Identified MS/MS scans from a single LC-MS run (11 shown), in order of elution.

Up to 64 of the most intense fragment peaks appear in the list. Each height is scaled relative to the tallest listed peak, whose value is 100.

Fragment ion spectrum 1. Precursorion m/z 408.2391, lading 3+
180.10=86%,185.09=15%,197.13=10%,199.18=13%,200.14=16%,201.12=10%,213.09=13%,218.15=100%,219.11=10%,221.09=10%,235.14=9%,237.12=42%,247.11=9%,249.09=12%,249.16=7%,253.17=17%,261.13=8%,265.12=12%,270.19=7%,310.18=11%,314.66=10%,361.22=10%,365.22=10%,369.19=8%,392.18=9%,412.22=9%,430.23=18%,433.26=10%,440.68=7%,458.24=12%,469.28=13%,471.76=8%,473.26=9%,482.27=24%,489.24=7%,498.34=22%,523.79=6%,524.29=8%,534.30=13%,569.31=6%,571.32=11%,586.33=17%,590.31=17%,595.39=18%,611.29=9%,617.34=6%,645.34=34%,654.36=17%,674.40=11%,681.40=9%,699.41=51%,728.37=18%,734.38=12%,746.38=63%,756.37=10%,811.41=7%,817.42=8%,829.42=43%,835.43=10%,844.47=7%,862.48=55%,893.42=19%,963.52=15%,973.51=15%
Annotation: 498.34 -> y4; 595.39 -> y5; 469.28 -> y8++; 314.66 -> b5++; 365.22 -> y9+++; 611.29 -> b5-NH3; 270.19 -> y2-H2O
Possible sequences:
  ERGERPPLLR | 90%
Modified residues: none; Mass error: +1.0 ppm; Order not fixed by the main ion series: G3-R5, P7-R10
Probable second peptide in the scan: IM[Oxidation]TYLRPDAK/3 at m/z 408.55, with 218.15 -> y2; 261.13 -> b2; 430.23 -> y4; 586.33 -> y5; 699.41 -> y6; 862.48 -> y7; 963.52 -> y8

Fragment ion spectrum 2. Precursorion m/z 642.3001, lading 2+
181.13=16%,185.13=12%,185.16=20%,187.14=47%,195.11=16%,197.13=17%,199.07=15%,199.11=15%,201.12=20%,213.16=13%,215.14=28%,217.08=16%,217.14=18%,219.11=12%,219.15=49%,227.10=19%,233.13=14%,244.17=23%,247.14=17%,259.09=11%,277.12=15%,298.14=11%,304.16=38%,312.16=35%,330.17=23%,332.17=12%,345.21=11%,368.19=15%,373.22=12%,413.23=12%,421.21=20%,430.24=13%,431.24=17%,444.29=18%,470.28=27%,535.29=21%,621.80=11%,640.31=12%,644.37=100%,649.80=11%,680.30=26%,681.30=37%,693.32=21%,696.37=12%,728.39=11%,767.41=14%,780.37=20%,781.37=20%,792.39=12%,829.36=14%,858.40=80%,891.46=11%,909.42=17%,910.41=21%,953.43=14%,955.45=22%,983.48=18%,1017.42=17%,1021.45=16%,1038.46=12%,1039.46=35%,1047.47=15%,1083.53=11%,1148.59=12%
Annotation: 219.15 -> a2; 304.16 -> y2; 680.30 -> y6; 247.14 -> b2
Possible sequences:
  VFEEVGGFDER | 90%
Modified residues: none; Mass error: +2.1 ppm; Order not fixed by the main ion series: V1-F2, E3-V5, G6-D9, E10-R11

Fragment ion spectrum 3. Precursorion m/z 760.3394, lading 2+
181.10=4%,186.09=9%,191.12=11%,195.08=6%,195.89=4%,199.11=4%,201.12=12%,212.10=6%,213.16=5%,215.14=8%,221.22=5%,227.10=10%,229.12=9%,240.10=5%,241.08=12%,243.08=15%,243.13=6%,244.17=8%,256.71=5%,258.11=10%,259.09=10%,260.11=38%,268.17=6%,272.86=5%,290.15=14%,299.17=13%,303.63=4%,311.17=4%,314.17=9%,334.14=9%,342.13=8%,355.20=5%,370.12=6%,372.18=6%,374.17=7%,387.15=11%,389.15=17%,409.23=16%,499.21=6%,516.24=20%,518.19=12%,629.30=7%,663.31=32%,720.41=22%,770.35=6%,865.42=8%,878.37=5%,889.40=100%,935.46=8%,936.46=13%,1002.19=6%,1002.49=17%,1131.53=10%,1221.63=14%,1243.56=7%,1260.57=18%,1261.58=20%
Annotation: 889.40 -> y7; 260.11 -> b2; 663.31 -> y5; 1261.58 -> y10 isotope; 516.24 -> y4; 1260.57 -> y10; 389.15 -> b3; 1002.49 -> y8; 243.08 -> b2-NH3; 290.15 -> y2; 518.19 -> b4; 241.08 -> int. EE-H2O; 387.15 -> int. QEE; 1131.53 -> y9; 227.10 -> int. PE; 258.11 -> int. QE; 259.09 -> int. EE; 215.14 -> int. EL-CO; 342.13 -> int. PED; 374.17 -> int. PEF; 372.18 -> int. EEL; 499.21 -> y4-NH3; 243.13 -> int. EL; 240.10 -> int. QE-H2O; 199.11 -> int. PE-CO
Possible sequences:
  MQEELPEFPEDR | 99%
Modified residues: none; Mass error: -1.2 ppm; Order not fixed by the main ion series: M1-Q2, P6-E7, P9-E10, D11-R12

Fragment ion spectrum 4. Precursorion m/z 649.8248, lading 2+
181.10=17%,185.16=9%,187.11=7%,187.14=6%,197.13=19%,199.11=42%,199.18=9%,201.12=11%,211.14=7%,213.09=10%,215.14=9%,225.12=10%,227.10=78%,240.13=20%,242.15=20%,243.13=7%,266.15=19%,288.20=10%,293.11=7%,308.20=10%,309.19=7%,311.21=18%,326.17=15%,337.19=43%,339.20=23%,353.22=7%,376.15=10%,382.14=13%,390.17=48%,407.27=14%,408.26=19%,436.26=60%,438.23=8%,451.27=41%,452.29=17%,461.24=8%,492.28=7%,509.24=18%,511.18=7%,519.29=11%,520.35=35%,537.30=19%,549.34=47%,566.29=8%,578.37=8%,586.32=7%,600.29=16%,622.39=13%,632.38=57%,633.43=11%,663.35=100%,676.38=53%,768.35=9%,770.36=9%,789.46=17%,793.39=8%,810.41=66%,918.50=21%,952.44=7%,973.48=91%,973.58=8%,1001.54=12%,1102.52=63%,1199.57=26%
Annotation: 663.35 -> y5; 973.48 -> y7; 810.41 -> y6; 1102.52 -> y8; 390.17 -> int. PEY; 451.27 -> y3; 1199.57 -> y9; 197.13 -> b2; 600.29 -> y9++; 326.17 -> b3; 288.20 -> y2; 376.15 -> int. PDY; 793.39 -> y6-NH3; 566.29 -> y4
Possible sequences:
  VPEYFPDYLR | 99%
Modified residues: none; Mass error: +0.6 ppm; Order not fixed by the main ion series: L9-R10

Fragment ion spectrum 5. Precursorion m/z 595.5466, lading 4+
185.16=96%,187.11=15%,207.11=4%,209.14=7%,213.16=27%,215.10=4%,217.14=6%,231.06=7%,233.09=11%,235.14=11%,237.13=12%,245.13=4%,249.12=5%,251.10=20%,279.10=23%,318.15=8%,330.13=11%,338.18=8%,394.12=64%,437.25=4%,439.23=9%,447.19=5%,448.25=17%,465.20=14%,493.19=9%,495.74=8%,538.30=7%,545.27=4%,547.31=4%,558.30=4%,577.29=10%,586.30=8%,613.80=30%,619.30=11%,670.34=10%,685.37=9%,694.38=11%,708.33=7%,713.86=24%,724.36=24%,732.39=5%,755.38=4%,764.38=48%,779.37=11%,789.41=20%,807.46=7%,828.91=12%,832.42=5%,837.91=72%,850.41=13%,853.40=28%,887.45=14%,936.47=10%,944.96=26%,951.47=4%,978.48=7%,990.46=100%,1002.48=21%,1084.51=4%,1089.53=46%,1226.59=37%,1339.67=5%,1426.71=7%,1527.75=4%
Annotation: 990.46 -> y8; 185.16 -> a2; 837.91 -> y14++; 394.12 -> int. YDD; 764.38 -> y13++; 1089.53 -> y9; 1226.59 -> y10; 613.80 -> y10++; 853.40 -> y7; 213.16 -> b2; 944.96 -> y16++; 724.36 -> y6; 713.86 -> y12++; 279.10 -> int. YD; 1002.48 -> y17++; 251.10 -> int. YD-CO; 448.25 -> y4; 187.11 -> int. SV; 887.45 -> y15++; 828.91 -> y14-H2O++; 237.13 -> int. HV; 330.13 -> int. DDV; 670.34 -> y11++; 577.29 -> y5; 493.19 -> int. VYDD; 439.23 -> int. TSIH; 338.18 -> int. SIH; 495.74 -> y8++; 231.06 -> int. DD; 209.14 -> int. HV-CO; 1426.71 -> y12; 1339.67 -> y11; 249.12 -> int. FT; 215.10 -> int. DV; 755.38 -> y13-H2O++; 1527.75 -> y13; 437.25 -> int. SIHV; 545.27 -> y9++
Possible sequences:
  LVYDDVFTSIHVHEFESSVR | 99%
Modified residues: none; Mass error: +1.3 ppm; Order not fixed by the main ion series: L1-V2, S17-R20

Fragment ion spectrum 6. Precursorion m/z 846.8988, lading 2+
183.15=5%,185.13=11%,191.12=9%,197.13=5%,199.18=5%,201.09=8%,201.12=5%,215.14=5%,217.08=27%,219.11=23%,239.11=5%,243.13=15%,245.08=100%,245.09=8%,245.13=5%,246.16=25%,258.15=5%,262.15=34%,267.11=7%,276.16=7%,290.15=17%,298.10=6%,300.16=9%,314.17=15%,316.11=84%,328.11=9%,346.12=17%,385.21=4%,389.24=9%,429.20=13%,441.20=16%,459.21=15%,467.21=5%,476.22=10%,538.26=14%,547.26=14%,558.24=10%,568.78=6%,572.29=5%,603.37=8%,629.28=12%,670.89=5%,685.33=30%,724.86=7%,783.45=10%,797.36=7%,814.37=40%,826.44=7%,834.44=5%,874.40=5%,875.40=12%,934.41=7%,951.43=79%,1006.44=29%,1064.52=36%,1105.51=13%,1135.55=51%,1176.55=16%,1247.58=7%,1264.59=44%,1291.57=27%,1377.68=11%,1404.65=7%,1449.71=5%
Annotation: 245.08 -> b2; 316.11 -> b3; 951.43 -> y7; 1135.55 -> y9; 1264.59 -> y10; 814.37 -> y6; 1064.52 -> y8; 262.15 -> y2; 685.33 -> y5; 217.08 -> a2; 314.17 -> int. EAL; 243.13 -> int. LE; 538.26 -> y4; 429.20 -> b4; 629.28 -> b6; 1377.68 -> y11; 185.13 -> int. AL; 476.22 -> y7++; 558.24 -> b5; 201.09 -> int. EA; 724.86 -> y12++; 934.41 -> y7-NH3; 267.11 -> int. HE; 298.10 -> b3-H2O; 215.14 -> int. LE-CO; 239.11 -> int. HE-CO; 467.21 -> y7-H2O++; 385.21 -> int. ALEA
Possible sequences:
  DEALEAIHEFFESR | 99%
Modified residues: none; Mass error: +2.3 ppm; Order not fixed by the main ion series: D1-E2, F11-E12, S13-R14
Probable second peptide in the scan: FAALDAVMNVDWDAR/2 at m/z 847.40, with 219.11 -> b2; 246.16 -> y2; 290.15 -> b3; 547.26 -> y4; 875.40 -> y7; 1006.44 -> y8; 1105.51 -> y9; 1176.55 -> y10; 1291.57 -> y11; 1404.65 -> y12

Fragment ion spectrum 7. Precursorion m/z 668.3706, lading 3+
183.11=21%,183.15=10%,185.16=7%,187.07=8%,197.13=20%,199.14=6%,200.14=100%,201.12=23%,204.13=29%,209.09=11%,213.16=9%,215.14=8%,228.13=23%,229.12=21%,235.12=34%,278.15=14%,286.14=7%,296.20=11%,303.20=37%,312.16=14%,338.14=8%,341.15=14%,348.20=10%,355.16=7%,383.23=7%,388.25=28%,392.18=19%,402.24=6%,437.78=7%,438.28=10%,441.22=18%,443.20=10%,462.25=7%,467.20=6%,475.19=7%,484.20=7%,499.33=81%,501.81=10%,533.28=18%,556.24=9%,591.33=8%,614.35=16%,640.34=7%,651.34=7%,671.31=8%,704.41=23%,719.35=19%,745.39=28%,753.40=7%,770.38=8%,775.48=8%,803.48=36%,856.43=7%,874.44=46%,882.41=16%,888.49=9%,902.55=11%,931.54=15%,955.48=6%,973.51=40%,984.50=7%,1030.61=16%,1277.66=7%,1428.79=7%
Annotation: 200.14 -> a2; 499.33 -> y5; 874.44 -> y8; 973.51 -> y9; 303.20 -> y3; 235.12 -> int. PH; 204.13 -> y2; 745.39 -> y7; 704.41 -> int. PHIKDL; 201.12 -> int. DL-CO; 228.13 -> b2; 229.12 -> int. DL; 197.13 -> int. PV; 1030.61 -> b9; 614.35 -> y6; 931.54 -> b8; 312.16 -> int. DPV; 296.20 -> int. PVV; 443.20 -> int. MDPV; 348.20 -> int. LPH; 213.16 -> int. LV; 888.49 -> y16++; 591.33 -> int. PHIKD; 856.43 -> y8-H2O; 462.25 -> b4; 475.19 -> int. VEMD; 1428.79 -> y13; 185.16 -> int. LV-CO; 199.14 -> int. VV
Possible sequences:
  NLPHIKDLVVEMDPVVGK | 99%
Modified residues: none; Mass error: -1.1 ppm; Order not fixed by the main ion series: N1-L2, P3-H4, K6-L8, P14-V15, G17-K18

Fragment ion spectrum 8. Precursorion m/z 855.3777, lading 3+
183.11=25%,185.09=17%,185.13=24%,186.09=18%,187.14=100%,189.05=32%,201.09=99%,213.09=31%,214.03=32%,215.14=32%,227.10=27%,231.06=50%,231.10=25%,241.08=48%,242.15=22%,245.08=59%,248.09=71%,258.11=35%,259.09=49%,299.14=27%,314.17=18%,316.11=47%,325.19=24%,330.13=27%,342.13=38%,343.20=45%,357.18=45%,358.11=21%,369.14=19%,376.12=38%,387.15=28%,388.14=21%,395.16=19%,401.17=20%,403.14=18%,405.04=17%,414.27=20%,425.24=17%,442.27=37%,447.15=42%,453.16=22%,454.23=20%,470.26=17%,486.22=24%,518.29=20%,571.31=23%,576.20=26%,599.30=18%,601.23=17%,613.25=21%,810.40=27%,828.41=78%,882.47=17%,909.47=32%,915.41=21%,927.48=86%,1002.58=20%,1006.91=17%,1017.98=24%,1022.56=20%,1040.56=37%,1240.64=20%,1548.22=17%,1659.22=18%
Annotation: 187.14 -> a2; 927.48 -> b8; 828.41 -> b7; 248.09 -> y2; 231.06 -> y2-NH3; 316.11 -> int. DEA; 343.20 -> b3; 357.18 -> int. QVE; 447.15 -> int. AEMD; 376.12 -> int. EMD; 1040.56 -> b9; 442.27 -> b4; 215.14 -> b2; 909.47 -> b8-H2O; 387.15 -> int. EQE; 810.40 -> b7-H2O; 330.13 -> int. AEE; 325.19 -> b3-H2O; 486.22 -> int. VEQE; 571.31 -> b5; 388.14 -> int. EEE; 358.11 -> int. EMD-H2O; 401.17 -> int. EAAE; 1240.64 -> b11; 414.27 -> a4; 369.14 -> int. EQE-H2O; 314.17 -> int. LAE; 403.14 -> y4-NH3; 470.26 -> int. LQVE; 425.24 -> b4-NH3
Possible sequences:
  TLQVEQEVLAEMDEAAEEETAND | 90%
Modified residues: none; Mass error: -0.3 ppm; Order not fixed by the main ion series: T1-L2, Q6-E7, A10-E11, M12-A21, N22-D23

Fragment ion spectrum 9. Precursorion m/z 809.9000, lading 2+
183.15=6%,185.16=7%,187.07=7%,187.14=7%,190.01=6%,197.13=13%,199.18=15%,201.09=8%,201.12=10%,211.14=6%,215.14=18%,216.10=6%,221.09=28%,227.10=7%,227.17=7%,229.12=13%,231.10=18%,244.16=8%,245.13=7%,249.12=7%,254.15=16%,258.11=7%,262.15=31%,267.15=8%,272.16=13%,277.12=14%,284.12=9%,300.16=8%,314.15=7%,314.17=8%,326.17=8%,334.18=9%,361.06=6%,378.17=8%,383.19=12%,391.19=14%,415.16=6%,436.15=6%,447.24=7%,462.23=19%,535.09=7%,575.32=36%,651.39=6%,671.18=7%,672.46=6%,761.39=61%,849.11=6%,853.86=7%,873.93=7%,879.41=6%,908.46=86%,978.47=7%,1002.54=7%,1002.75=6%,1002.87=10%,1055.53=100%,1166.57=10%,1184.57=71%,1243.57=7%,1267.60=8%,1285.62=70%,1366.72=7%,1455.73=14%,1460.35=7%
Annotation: 1055.53 -> y8; 908.46 -> y7; 1184.57 -> y9; 1285.62 -> y10; 761.39 -> y6; 575.32 -> y5; 262.15 -> y2; 221.09 -> b2; 462.23 -> y4; 215.14 -> int. LT; 231.10 -> int. TE; 254.15 -> int. GLT-H2O; 1455.73 -> y12; 391.19 -> y3; 277.12 -> int. EF; 272.16 -> int. GLT; 197.13 -> int. LT-H2O; 1166.57 -> y9-H2O; 334.18 -> b3; 201.09 -> int. AE; 378.17 -> int. TEF; 314.17 -> int. LAE; 1267.60 -> y10-H2O; 447.24 -> int. FWL; 187.14 -> int. LT-CO; 245.13 -> y2-NH3; 249.12 -> int. EF-CO
Possible sequences:
  YGLTEFFWLAESR | 99%
Modified residues: none; Mass error: +1.7 ppm; Order not fixed by the main ion series: S12-R13

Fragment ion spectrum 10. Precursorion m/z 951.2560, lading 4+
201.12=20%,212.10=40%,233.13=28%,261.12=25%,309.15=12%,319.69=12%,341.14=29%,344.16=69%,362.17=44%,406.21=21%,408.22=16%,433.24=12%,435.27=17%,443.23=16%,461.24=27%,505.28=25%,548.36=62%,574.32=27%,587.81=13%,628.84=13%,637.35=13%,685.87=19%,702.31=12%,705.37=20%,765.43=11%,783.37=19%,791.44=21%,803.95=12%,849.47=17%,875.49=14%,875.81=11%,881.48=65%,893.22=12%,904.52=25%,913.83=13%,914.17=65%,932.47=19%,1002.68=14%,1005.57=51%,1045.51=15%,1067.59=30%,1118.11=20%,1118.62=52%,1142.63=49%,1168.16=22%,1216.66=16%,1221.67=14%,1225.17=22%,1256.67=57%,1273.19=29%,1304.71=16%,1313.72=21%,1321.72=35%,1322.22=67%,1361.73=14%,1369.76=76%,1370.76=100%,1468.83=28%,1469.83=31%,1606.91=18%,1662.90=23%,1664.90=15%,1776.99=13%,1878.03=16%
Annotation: 1370.76 -> y11 isotope; 1369.76 -> y11; 344.16 -> int. TPY-H2O; 1322.22 -> y24++ isotope; 881.48 -> y24+++; 548.36 -> y4; 1256.67 -> y10; 1118.62 -> y20++ isotope; 1005.57 -> y8; 1142.63 -> y9; 362.17 -> int. TPY; 212.10 -> int. PN; 1321.72 -> y24++; 1469.83 -> y12 isotope; 1067.59 -> y19++; 341.14 -> b4-H2O; 1273.19 -> y23++; 233.13 -> int. PY-CO; 1468.83 -> y12; 461.24 -> int. PYTV; 574.32 -> int. PYTVL; 505.28 -> int. PPPNV; 904.52 -> y7; 261.12 -> int. PY; 1662.90 -> y14; 791.44 -> y6; 406.21 -> int. PPPN; 1118.11 -> y20++; 705.37 -> int. PYTVLM; 201.12 -> int. TV; 932.47 -> b9; 435.27 -> y3; 408.22 -> int. PPNV; 1045.51 -> b10-H2O; 1664.90 -> y30-H2O++; 1361.73 -> y25-NH3++; 628.84 -> y10++; 913.83 -> y25+++; 702.31 -> b7-H2O; 309.15 -> int. PPN
Possible sequences:
  EGATPYTVLMPPPNVTGSLTLGHVLNHTLQDIFIR | 90%
Modified residues: none; Mass error: +0.7 ppm; Order not fixed by the main ion series: E1-L9, P13-V15, G17-L21, G22-H23, Q30-D31, F33-R35

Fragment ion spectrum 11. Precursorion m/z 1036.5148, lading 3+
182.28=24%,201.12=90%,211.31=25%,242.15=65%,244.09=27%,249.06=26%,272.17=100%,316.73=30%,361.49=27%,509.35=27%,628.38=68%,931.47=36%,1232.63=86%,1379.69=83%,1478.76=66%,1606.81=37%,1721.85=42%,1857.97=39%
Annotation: 272.17 -> y2; 201.12 -> b2; 1232.63 -> y11; 1379.69 -> y12; 628.38 -> y5; 1478.76 -> y13; 242.15 -> int. LQ; 1721.85 -> y15; 1606.81 -> y14; 931.47 -> y8; 244.09 -> int. EN
Possible sequences:
  SLLQVTVENAMEADQVFSTLMGDKVEPR | 90%
Modified residues: none; Mass error: -2.9 ppm; Order not fixed by the main ion series: S1-L2, L3-A13, S18-L20, M21-D23, K24-E26, P27-R28

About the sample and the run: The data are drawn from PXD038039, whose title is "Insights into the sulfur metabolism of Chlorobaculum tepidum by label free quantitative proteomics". The sample analysed here came from Chlorobaculum tepidum TLS. Lysis in S-TRAP buffer, TCEP/IAA, S-TRAP digestion, C18 desalting; nanoLC (C18, 45 min gradient for globules, 180 min for cells) on Orbitrap Fusion Lumos, DDA, HCD. Experimental condition: material: whole cell lysate; time: 20 hours post incubation. enzyme=trypsin. Fragmentation mode: HCD.